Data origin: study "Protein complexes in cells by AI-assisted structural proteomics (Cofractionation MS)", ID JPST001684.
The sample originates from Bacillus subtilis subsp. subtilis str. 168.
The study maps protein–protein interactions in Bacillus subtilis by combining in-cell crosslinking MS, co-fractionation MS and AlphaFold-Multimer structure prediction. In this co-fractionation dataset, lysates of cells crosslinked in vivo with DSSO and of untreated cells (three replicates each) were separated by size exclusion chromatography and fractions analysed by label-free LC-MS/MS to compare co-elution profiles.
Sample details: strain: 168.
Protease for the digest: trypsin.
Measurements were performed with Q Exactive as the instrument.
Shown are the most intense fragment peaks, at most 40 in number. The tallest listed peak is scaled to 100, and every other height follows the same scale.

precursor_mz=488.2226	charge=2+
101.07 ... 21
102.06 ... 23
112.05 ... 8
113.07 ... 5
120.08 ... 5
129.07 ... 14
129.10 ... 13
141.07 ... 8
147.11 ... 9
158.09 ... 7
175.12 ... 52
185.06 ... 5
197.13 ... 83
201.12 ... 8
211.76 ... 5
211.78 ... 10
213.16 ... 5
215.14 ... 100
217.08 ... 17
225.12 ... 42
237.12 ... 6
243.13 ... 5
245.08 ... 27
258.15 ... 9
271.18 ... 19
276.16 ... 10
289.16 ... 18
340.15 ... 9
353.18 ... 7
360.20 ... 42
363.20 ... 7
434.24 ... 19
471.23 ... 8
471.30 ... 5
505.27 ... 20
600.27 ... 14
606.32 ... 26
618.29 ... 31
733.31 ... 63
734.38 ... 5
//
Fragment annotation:
102.06 a1
158.09 y1-17
175.12 y1
215.14 a2
217.08 int(DE-28)
225.12 b2-18
243.13 b2
245.08 int(DE)
289.16 y2
340.15 b3-18
360.20 y3
471.23 y4-18
600.27 y5-18
618.29 y5
733.31 y6
Candidate peptides:
* ELDEEANR (very strong, 99%)
Monoisotopic mass: 974.4305 Da | Precursor mass error: +0.1 ppm | Cleavages seen: 5 of 7 | Measured neutral mass: 974.431 Da